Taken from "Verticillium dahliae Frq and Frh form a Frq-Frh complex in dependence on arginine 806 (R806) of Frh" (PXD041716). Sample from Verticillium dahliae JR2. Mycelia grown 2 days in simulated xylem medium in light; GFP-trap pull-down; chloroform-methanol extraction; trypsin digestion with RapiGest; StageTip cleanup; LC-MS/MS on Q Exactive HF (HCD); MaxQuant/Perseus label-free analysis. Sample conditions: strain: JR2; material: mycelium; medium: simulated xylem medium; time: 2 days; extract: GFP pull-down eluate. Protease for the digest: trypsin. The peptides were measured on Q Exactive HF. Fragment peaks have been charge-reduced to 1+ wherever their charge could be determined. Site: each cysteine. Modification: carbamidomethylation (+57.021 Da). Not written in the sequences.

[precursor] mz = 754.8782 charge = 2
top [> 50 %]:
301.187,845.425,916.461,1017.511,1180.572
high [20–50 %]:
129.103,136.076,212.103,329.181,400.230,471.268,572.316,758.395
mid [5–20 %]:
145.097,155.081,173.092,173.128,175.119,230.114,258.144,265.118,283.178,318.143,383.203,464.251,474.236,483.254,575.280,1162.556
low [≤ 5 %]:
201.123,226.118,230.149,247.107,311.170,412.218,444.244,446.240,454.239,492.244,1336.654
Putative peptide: ATGVYTASWTAPQR
Est. probability: 0.99
Other possibilities: -
Chemical formula: C67H101N19O21 | Monoisotopic mass: 1507.7419 Da | Precursor error: -0.1 ppm | Explained intensity: 91% | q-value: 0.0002 | Observed mass: 1507.742 Da
Peak labels: imm Y (136.076); a(2) (145.097); b(2)-H2O (155.081); b(2) (173.092); y(1) (175.119); b(3)-H2O (212.103); internal-PQ (226.118); b(3) (230.114); internal-YT-H2O (247.107); internal-TGV (258.144); internal-YT (265.118); a(4) (301.187); b(4)-H2O (311.170); b(4) (329.181); y(3)-NH3 (383.203); y(3) (400.230); y(4)-NH3 (454.239); a(5) (464.251); y(4) (471.268); b(5)-H2O (474.236); b(5) (492.244); y(5) (572.316); b(6)-H2O (575.280); y(6) (758.395); y(7) (845.425); y(8) (916.461); y(9) (1017.511); y(10)-H2O (1162.556); y(10) (1180.572); y(12) (1336.654)